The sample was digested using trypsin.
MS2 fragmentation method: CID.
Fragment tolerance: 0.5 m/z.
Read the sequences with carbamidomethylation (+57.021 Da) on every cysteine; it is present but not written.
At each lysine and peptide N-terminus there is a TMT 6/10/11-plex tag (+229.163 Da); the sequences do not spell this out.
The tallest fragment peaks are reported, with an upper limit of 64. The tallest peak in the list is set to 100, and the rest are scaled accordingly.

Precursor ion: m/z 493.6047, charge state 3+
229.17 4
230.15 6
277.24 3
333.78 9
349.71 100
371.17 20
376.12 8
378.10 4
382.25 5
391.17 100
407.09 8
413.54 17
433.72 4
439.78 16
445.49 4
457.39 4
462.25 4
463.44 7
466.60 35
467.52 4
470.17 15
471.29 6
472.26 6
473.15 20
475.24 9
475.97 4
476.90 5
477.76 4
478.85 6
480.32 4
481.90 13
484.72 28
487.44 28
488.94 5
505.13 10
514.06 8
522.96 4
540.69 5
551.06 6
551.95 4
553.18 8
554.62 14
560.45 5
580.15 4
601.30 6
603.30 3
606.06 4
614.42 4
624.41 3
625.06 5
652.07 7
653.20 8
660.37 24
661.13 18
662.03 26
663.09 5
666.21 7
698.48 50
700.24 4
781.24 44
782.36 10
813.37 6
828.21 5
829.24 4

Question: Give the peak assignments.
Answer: 371.17 -> y3, 470.17 -> y4, 601.30 -> y5, 698.48 -> y6, 349.71 -> y6(2+), 813.37 -> y7, 553.18 -> b3, 666.21 -> b4, 333.78 -> b4(2+), 781.24 -> b5, 391.17 -> b5(2+), 439.78 -> b6(2+), 505.13 -> b7(2+), 554.62 -> b8(2+), 603.30 -> b9(2+), 653.20 -> b10(2+), 471.29 -> y4 iso1, 782.36 -> b5 iso1

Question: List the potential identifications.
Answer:
* HGELDPMVPVR | 99%

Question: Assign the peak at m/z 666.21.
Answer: Ion b4 is the peak at m/z 666.21: the first 4 residues (HGEL), charge 1+.

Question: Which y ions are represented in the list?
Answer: y3, y4, y5, y6 and y7.

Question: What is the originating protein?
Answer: Acyl-protein thioesterase 2 (LYPLA2, O95372, Homo sapiens), residues 172 to 182 (shared; other genes: 1).